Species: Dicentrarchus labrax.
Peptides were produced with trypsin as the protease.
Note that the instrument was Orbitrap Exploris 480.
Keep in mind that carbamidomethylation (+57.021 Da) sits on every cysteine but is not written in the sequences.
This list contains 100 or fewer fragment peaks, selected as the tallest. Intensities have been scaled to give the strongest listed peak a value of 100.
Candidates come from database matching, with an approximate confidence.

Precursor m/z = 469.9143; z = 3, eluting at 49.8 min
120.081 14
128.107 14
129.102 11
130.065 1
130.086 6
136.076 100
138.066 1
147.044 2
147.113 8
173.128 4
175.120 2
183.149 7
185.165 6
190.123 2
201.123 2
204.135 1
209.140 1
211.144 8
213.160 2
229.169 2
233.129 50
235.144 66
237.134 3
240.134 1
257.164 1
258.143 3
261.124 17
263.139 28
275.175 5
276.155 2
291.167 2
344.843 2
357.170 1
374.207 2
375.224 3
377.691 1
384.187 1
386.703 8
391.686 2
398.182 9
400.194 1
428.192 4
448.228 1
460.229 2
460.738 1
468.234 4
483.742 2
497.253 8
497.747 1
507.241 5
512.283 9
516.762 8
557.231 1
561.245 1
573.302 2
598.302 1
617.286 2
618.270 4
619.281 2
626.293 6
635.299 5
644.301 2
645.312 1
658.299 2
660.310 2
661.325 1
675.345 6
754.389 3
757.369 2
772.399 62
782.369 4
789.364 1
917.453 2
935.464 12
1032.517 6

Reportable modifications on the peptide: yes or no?
None.

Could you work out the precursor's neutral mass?
1406.721 Da; that is (m/z − 1.00728) times 3.

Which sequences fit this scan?
1. YVLPYPYHVEK, probability 99%

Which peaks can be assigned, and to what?
mz,ion
129.102,y1-H2O
130.086,y1-NH3
136.076,immonium Y
147.113,y1
183.149,internal-LP-CO
185.165,internal-VL-CO
209.140,internal-HV-CO
211.144,internal-LP
213.160,internal-VL
233.129,internal-PY-CO
235.144,a2
237.134,internal-HV
258.143,y2-H2O
261.124,internal-PY
263.139,b2
276.155,y2
344.843,y8+++
374.207,internal-LPY
375.224,y3
386.703,y6++
398.182,internal-PYH
468.234,y7++
497.253,internal-PYHV
512.283,y4
516.762,y8++
561.245,internal-YPYH
573.302,y9++
626.293,internal-PYHVE
658.299,internal-PYPYH
675.345,y5
754.389,y6-H2O
757.369,internal-PYPYHV
772.399,y6
917.453,y7-H2O
935.464,y7
1032.517,y8